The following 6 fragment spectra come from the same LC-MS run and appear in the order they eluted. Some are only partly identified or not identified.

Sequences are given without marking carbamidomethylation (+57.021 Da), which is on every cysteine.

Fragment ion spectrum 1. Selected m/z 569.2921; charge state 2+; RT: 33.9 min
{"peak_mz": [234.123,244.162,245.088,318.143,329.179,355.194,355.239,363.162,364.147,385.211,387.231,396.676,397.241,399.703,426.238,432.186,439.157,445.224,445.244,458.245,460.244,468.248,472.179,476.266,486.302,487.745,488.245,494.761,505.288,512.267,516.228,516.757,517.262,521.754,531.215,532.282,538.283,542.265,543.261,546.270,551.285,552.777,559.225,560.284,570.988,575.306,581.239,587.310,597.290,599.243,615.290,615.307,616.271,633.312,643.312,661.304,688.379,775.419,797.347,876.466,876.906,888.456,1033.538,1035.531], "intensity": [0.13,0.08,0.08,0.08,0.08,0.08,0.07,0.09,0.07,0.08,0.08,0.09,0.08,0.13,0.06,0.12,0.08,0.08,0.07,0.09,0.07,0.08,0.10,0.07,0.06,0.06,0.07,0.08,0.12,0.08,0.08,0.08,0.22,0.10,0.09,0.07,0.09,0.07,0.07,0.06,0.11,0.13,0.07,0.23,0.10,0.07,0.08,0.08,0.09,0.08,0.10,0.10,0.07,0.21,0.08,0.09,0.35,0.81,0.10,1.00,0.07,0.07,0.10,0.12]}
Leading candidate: NFTSTTLEPK - 0.50; else NFTSTTIEPK - 0.50
Peak labels (first sequence): 244.162: y2+; 486.302: y4+; 688.379: y6+; 775.419: y7+; 876.466: y8+; 512.267: y9++; 363.162: b3+; 355.194: y3-H2O+; 245.088: b2-NH3+; 432.186: b4-H2O+; 234.123: a2+; 560.284: precursor-H2O++; 445.224: internal TTLE

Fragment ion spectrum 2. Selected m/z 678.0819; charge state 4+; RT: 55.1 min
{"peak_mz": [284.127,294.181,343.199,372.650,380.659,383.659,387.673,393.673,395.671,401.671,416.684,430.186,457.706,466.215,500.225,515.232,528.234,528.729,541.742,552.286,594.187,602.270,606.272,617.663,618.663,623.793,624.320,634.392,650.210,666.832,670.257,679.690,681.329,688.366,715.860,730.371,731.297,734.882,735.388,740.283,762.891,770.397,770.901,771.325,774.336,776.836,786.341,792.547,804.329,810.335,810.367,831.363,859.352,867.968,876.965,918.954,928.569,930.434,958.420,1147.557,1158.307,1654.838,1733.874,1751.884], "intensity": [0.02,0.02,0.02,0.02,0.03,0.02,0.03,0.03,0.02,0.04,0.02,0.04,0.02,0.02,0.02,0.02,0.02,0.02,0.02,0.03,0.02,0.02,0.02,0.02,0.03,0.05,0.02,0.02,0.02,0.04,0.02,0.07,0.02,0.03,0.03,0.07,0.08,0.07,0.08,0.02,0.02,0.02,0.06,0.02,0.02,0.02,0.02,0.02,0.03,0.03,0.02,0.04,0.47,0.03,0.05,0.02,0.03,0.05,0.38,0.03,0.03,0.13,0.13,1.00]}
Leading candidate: SGDREDAAGVPDAPSHFQHTAGLVFK - 0.90
Modified residues: none
Matched intensity: 71%
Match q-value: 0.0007
Taxon: Flavobacterium johnsoniae
Cleavage: one end was not made by the enzyme
Residues whose order the peaks leave open: S1-R4, E5-A7, P14-T20, A21-V24, F25-K26
Peak labels: 294.181: y2+; 634.392: y6+; 734.882: y13++; 770.397: y14++; 1654.838: y15+; 552.286: y15+++; 1751.884: y16+; 617.663: y17+++; 1147.557: y22++; 731.297: b7+; 401.671: b8++; 859.352: b9+; 430.186: b9++; 958.420: b10+; 528.234: b11++; 1733.874: y16-H2O+; 831.363: a9+; 930.434: a10+; 284.127: internal PDA; 343.199: internal TAGL; 500.225: internal SHFQ; 735.388: y13++ 13C

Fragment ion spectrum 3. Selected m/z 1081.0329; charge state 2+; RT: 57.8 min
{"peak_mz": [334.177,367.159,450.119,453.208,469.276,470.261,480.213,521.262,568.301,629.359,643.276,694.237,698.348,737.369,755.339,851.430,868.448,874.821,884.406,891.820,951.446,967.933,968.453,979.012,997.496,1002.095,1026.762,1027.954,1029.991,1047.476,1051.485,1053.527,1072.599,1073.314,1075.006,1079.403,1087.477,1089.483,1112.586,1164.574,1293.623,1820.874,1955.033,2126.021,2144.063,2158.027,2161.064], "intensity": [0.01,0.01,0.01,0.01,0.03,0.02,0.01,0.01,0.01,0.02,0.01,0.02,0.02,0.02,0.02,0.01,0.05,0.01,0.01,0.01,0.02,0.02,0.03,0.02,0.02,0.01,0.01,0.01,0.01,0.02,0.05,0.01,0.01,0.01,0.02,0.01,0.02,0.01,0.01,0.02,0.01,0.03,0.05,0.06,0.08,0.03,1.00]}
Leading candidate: LINQNN[Deamidated]GIEISSQDLSTGEK - 0.65; else LINQN[Deamidated]NGIEISSQDLSTGEK - 0.10; else LINQ[Deamidated]NNGIEISSQDLSTGEK - 0.05
Taxon: Flavobacterium johnsoniae
Peak labels (first sequence): 521.262: y5+; 1051.485: y10+; 1164.574: y11+; 1293.623: y12+; 1820.874: y17+; 967.933: y18++; 469.276: b4+; 698.348: b6+; 868.448: b8+; 997.496: b9+; 737.369: b7-H2O+; 851.430: b8-NH3+; 2161.064: precursor+

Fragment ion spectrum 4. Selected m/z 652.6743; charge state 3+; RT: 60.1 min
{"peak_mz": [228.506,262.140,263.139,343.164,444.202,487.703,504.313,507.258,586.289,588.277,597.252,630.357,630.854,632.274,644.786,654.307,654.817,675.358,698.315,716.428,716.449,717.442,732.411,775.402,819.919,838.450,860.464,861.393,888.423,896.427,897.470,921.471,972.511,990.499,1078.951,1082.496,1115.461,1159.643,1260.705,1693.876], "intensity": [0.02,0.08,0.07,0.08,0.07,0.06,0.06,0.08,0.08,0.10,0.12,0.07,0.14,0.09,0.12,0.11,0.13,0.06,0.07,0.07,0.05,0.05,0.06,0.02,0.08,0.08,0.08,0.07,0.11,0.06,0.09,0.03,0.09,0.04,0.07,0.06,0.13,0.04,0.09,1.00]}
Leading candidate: YVGSGFSVGLQ[Deamidated]GSVNKIDK - 0.35; else YVGSGFSVGLQGSVN[Deamidated]KIDK - 0.15
Peak labels (first sequence): 262.140: y2+; 716.428: y6+; 1159.643: y11+; 1693.876: y17+; 263.139: b2+; 698.315: b7+; 972.511: y9-NH3+

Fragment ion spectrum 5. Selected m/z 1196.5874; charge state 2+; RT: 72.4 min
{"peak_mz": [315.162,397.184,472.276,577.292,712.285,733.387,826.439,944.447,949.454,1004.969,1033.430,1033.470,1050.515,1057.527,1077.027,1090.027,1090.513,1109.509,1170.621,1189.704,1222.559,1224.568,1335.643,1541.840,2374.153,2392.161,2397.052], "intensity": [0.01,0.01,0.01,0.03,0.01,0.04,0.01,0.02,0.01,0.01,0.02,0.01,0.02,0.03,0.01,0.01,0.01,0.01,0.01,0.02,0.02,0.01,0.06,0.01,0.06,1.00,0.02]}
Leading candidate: ITIGSN[Deamidated]GNWIIDGTDTGVSASGQK - 0.75; else ITIGSNGN[Deamidated]WIIDGTDTGVSASGQK - 0.10
Taxon: Flavobacterium johnsoniae
Peak labels (first sequence): 577.292: y6+; 733.387: y8+; 949.454: y10+; 1050.515: y11+; 1222.559: y13+; 1335.643: y14+; 472.276: b5+; 944.447: b9+; 1057.527: b10+; 1170.621: b11+; 315.162: y3-NH3+; 1033.470: y11-NH3+; 1090.513: y12-NH3+; 2392.161: precursor+

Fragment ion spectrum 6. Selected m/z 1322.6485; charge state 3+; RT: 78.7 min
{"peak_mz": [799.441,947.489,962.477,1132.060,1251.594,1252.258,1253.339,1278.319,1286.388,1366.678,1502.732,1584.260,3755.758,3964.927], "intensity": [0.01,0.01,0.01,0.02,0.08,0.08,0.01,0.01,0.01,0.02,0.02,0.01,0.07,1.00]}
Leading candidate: LVPVFNEYGDTDIQIFGYTDNTGKPEYNLTLSGQR selected as M+1 - 0.25; else LVPVFNEYGDTDIQIFGYTDNTGKPEYN[Deamidated]LTLSGQR - 0.10; else LVPVFNEYGDTDIQIFGYTDN[Deamidated]TGKPEYNLTLSGQR - 0.10; else LVPVFNEYGDTDIQIFGYTDNTGKPEYNLTLSGQ[Deamidated]R - 0.05
Peak labels (first sequence): 1251.594: y22++; 799.441: b7+; 3964.927: precursor+

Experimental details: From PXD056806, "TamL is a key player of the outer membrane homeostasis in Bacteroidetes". The sample was prepared from Flavobacterium johnsoniae. Cleavage enzyme: trypsin. Measurements were performed with timsTOF Pro as the instrument.